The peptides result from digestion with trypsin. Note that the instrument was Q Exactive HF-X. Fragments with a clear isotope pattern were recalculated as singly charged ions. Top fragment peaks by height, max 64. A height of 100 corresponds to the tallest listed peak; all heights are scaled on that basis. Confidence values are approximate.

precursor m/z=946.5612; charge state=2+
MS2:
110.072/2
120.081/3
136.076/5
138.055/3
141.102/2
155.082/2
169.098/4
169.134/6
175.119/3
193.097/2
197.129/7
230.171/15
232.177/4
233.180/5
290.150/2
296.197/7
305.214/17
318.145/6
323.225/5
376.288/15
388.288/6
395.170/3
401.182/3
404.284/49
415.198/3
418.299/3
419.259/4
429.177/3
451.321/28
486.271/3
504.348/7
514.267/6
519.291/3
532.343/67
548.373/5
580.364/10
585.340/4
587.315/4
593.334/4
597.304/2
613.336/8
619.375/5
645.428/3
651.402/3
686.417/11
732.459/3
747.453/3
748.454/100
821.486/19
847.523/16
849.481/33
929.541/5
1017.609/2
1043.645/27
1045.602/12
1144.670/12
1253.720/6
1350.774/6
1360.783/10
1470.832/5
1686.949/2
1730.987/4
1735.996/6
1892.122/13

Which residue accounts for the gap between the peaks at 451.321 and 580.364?
Taking the difference yields 129.043, in agreement with glutamate (E), residue mass 129.043.

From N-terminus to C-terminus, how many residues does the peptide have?
It has 12 residues.

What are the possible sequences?
[+304.2071]-VQPGYPVVPAEK[+304.2071], confident

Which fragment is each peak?
* 748.45 = y4+
* 532.34 = b2+
* 404.28 = b1+
* 849.48 = b5+
* 451.32 = y1+
* 1043.65 = y7+
* 821.49 = a5+
* 305.21 = tag ion
* 847.52 = y5+
* 376.29 = a1+
* 1892.12 = prec+
* 1144.67 = b8+
* 1045.60 = b7+
* 686.42 = b4+
* 1360.78 = y10+
* 580.36 = y2+
* 613.34 = int. PGYPVV
* 504.35 = a2+
* 296.20 = int. PVV
* 197.13 = int. PV
* 318.15 = int. PGY
* 514.27 = int. PGYPV
* 169.13 = int. PV-CO
* 1470.83 = y11-H2O+
* 136.08 = Imm-Y
* 593.33 = int. PVVPAE
* 169.10 = int. PA
* 651.40 = y3+
* 415.20 = int. PGYP
* 155.08 = int. PG
* 141.10 = int. PA-CO
* 1017.61 = a7+

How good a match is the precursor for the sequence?
Referenced to the computed m/z of 946.5605, the error is +0.7 ppm.